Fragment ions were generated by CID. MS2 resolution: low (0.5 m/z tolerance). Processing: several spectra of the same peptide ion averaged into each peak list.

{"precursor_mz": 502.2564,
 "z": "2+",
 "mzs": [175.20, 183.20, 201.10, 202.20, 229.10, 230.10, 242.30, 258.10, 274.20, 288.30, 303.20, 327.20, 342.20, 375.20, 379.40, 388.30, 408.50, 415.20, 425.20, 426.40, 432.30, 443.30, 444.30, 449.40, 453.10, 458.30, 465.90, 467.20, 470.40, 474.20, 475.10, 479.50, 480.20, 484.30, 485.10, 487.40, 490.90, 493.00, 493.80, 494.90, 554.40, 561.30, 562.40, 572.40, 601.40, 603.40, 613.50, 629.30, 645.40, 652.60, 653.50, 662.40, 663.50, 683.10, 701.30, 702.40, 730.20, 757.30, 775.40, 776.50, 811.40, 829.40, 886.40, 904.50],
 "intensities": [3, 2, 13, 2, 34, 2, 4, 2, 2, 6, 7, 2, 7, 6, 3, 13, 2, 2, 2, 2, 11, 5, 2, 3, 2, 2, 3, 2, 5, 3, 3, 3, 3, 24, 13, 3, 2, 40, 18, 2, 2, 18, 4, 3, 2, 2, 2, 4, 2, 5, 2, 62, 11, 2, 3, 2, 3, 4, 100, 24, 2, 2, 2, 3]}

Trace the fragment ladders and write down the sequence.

Precursor: m/z 502.2564; charge: 2+; neutral mass: 1002.498 Da.

y ions: C-terminus first, starting mass water plus a proton (19.018):
y1 175.20: +156.18 = R
y2 303.20: +128.00 = K/Q
y3 432.30: +129.10 = E
y4 561.30: +129.00 = E
y5 662.40: +101.10 = T
y6 775.40: +113.00 = L/I
y7 904.50: +129.10 = E
Interval from the last y ion to the full peptide (MH+): 99.01 = V

b series, reading in from the N-terminus, initial value a proton (1.007):
b2 229.10: +228.09 = a gap consistent with D + L/I, or E + V, or M + P, or N + N
b3 342.20: +113.10 = L/I
b4 443.30: +101.10 = T
b5 572.40: +129.10 = E
b6 701.30: +128.90 = E
b7 829.40: +128.10 = K/Q
The last b ion falls 156.09 short of MH+ minus water, which corresponds to R

Answer: the peptide is VEITEEQR, with calculated mass 1002.498 Da. The ladders do not distinguish L from I or K from Q.

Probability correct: 99%
Peak identities: 775.40 = y6, 662.40 = y5, 493.00 = precursor-H2O++, 229.10 = b2, 776.50 = y6 iso1, 561.30 = y4, 201.10 = a2, 388.30 = y6++, 663.50 = y5 iso1, 432.30 = y3, 342.20 = b3, 303.20 = y2, 443.30 = b4, 562.40 = y4 iso1, 175.20 = y1, 701.30 = b6, 904.50 = y7, 572.40 = b5, 829.40 = b7, 554.40 = b5-H2O, 444.30 = b4 iso1, 702.40 = b6 iso1